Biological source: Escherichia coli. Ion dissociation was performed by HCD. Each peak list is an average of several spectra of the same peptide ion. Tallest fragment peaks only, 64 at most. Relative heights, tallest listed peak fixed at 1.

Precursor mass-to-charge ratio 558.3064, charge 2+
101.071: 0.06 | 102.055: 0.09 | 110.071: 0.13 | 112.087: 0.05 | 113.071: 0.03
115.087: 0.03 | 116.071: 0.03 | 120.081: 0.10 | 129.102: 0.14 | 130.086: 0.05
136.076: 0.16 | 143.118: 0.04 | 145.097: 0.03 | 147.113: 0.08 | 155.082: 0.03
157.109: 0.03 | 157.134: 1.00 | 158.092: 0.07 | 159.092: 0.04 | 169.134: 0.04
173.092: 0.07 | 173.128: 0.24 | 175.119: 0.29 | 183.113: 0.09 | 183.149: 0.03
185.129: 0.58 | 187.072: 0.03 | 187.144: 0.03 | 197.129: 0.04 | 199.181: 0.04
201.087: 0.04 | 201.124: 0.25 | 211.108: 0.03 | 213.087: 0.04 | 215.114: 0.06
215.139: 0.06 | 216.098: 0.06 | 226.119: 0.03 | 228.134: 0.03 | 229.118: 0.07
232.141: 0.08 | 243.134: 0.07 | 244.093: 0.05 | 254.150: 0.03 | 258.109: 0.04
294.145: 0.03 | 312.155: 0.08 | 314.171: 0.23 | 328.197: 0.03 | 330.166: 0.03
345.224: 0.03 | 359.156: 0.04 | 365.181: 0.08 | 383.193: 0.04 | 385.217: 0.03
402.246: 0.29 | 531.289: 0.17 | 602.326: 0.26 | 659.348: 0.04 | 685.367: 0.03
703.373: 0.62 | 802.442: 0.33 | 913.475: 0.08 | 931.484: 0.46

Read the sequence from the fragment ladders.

The neutral mass is 1114.598 Da for the 2+ precursor at m/z 558.3064.

Here is the y series, read from the C-terminus and starting from water plus a proton (19.018):
y1 175.119: +156.101 = R
y2 232.141: +57.022 = G
y3 345.224: +113.083 = L/I
y4 402.246: +57.022 = G
y5 531.289: +129.043 = E
y6 602.326: +71.037 = A
y7 703.373: +101.047 = T
y8 802.442: +99.069 = V
y9 931.484: +129.042 = E
The gap from the last y ion to the whole peptide (MH+) is 184.12, which corresponds to maybe A + L/I; order not shown

b ladder, starting at 1.007 for a proton, read from the N-terminus:
b2 185.129: +184.122 = maybe A + L/I; order not shown
b3 314.171: +129.042 = E

What the steps support is [gap 184.122]EVTAEGLGR; they leave the rest open. Read L as L or I.

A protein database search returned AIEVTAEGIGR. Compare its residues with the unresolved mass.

184.122 = AI (calculated 184.121)
Whole peptide: calculated 1114.598 Da, measured 1114.598.

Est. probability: 0.99
Ions assigned:
175.119: y1
232.141: y2
345.224: y3
402.246: y4
531.289: y5
602.326: y6
703.373: y7
802.442: y8
931.484: y9
185.129: b2
314.171: b3
157.109: y1-H2O
158.092: y1-NH3
215.114: y2-NH3
328.197: y3-NH3
385.217: y4-NH3
685.367: y7-H2O
913.475: y9-H2O
157.134: a2
145.097: int. TA-CO
155.082: int. TA-H2O
173.092: int. TA
173.128: int. VT-CO
183.113: int. VT-H2O
187.072: int. EG
201.087: int. AE
201.124: int. VT
211.108: int. EV-H2O
215.139: int. IE-CO
228.134: int. GIG
229.118: int. EV
243.134: int. IE
258.109: int. AEG
312.155: int. EVT-H2O
330.166: int. EVT
359.156: int. TAEG
102.055: imm E
112.087: imm R-NH3